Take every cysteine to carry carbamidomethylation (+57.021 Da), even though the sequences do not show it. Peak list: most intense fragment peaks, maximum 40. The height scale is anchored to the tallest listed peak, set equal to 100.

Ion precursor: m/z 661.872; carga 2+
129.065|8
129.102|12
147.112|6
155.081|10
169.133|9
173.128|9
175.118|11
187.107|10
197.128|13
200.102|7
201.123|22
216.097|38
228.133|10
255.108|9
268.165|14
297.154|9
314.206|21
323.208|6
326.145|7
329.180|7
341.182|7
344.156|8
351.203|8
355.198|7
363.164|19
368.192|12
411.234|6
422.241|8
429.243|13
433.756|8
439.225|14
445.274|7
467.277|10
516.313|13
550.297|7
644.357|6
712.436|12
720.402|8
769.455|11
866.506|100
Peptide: GAASGLPGPVAQGLK [99%]
Formula: C58H99N17O18
Calculated mass: 1321.7354 Da
Share of listed intensity explained: 58%
Bond coverage: 9 of 14
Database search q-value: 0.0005
Protein match: Importin-9 (Ipo9, Q91YE6)
Protein positions: 8-22
Neutral mass: 1321.729 Da
Residues whose order the peaks leave open: G1-A2, S4-G5, P9-V10, Q12-L14
Annotation:
| m/z | ion |
|---|---|
| 129.07 | b(2) |
| 129.10 | y(1)-H2O |
| 147.11 | y(1) |
| 200.10 | b(3) |
| 216.10 | internal ASG |
| 268.17 | internal GLP |
| 326.15 | b(5)-H2O |
| 329.18 | internal ASGL |
| 344.16 | b(5) |
| 351.20 | internal PGPV |
| 355.20 | internal SGLP |
| 422.24 | internal PGPVA |
| 433.76 | y(9)²⁺ |
| 439.23 | b(6)-H2O |
| 445.27 | y(4) |
| 516.31 | y(5) |
| 550.30 | internal PGPVAQ |
| 712.44 | y(7) |
| 769.46 | y(8) |
| 866.51 | y(9) |

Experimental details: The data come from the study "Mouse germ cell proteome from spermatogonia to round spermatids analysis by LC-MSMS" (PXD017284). Biological source: Mus musculus. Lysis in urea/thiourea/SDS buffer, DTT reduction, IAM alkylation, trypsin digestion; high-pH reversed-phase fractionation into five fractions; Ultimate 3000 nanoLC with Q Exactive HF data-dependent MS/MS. Conditions of this sample: material: male germ cells; fraction: fraction 5. The protease used was trypsin. The instrument was Q Exactive HF, and the fragmentation method was HCD.